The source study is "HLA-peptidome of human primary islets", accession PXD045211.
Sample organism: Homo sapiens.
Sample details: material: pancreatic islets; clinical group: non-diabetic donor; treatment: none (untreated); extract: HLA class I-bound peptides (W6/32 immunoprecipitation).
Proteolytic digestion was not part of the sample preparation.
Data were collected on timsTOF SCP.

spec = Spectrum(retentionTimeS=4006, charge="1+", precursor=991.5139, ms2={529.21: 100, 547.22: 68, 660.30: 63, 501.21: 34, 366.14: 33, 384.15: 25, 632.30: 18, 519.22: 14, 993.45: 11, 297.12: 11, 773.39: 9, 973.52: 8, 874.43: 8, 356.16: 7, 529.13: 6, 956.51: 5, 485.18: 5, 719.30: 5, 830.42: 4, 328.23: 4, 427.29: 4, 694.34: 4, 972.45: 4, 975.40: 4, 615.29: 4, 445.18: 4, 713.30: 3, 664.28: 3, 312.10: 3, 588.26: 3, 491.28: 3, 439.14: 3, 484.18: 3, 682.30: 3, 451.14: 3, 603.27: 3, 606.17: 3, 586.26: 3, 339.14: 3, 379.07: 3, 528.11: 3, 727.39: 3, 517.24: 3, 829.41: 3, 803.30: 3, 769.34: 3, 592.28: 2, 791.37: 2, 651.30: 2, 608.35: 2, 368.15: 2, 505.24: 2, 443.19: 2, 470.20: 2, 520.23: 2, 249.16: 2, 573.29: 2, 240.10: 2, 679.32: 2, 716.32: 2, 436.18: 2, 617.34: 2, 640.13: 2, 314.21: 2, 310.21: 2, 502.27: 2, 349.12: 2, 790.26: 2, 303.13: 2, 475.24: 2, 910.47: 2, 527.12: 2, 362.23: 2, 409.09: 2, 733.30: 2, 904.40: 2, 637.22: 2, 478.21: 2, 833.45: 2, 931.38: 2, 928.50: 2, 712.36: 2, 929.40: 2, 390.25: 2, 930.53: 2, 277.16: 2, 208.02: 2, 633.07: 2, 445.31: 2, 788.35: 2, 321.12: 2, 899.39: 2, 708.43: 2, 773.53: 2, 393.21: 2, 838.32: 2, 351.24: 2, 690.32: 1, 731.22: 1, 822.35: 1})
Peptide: (-17.03)-QQGSYILTV, 99%
Modifications: cyclisation to pyroglutamate on the N-terminus; Elemental formula: C45H70N10O15; Share of listed intensity explained: 63%; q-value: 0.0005; Protein: Nesprin-1 (SYNE1, Q8NF91); Residues: 7617-7625
Marked peaks:
240.10 → b2
249.16 → internal YI-28
277.16 → internal YI
297.12 → b3
310.21 → internal ILT-18
314.21 → y3-18
328.23 → internal ILT
356.16 → a4
366.14 → b4-18
384.15 → b4
427.29 → y4-18
436.18 → internal QGSY
445.31 → y4
491.28 → internal YILT
519.22 → a5
520.23 → a5 M+1
529.21 → b5-18
547.22 → b5
632.30 → a6
660.30 → b6
773.39 → b7
874.43 → b8
973.52 → precursor-18